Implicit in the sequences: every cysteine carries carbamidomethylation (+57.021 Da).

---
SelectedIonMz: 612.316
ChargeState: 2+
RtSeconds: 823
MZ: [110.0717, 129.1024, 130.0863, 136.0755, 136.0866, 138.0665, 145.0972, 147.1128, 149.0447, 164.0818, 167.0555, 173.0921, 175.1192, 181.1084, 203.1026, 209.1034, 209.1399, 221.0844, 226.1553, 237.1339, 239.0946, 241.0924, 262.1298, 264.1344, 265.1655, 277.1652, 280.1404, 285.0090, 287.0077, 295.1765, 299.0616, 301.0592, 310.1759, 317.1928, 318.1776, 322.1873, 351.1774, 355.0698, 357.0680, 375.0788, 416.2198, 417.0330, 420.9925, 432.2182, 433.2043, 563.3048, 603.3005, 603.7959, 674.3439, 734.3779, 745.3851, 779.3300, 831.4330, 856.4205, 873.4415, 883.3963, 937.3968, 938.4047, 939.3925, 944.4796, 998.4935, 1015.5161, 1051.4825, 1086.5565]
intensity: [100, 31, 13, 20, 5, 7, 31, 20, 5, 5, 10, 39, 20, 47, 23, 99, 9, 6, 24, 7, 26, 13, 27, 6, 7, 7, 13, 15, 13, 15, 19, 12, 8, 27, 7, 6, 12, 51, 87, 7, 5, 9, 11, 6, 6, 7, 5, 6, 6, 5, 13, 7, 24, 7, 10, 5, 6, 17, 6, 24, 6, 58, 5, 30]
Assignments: 175.1192 [y_1 +R], 317.1928 [y_3 +AA], 432.2182 [y_4 +D], 674.3439 [y_6 +LE], 745.3851 [y_7 +A], 873.4415 [y_8 +Q], 944.4796 [y_9 +A], 1015.5161 [y_10 +A], 1086.5565 [y_11 +A], 209.1034 [b_2 +HA], 280.1404 [b_3 +A], 351.1774 [b_4 +A], 856.4205 [y_8-17], 998.4935 [y_10-17], 262.1298 [b_3-18], 181.1084 [a_2], 603.3005 [parent-18(2+)], 603.7959 [parent-17(2+)], 110.0717 [H immonium]
Candidates:
1. HAAAQALEDAAR (good, 90%)
Elemental formula: C50H82N18O18
Calculated mass: 1222.6054 Da
Backbone bonds with an ion: 9 of 11
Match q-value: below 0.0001
From protein: Cilia- and flagella-associated protein 43 (CHLRE_08g374700v5, A0A2K3DHL8)
Taxon: Chlamydomonas reinhardtii
Neutral mass: 1222.617 Da
Order not shown by the fragments: L7-E8

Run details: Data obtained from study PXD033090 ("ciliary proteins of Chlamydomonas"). Organism(s): Chlamydomonas reinhardtii. Sample details: strain: 21gr (CC-1690, mt+); genotype: wild type; material: cilia. Cleavage enzyme: trypsin. Measured on Q Exactive HF (HCD).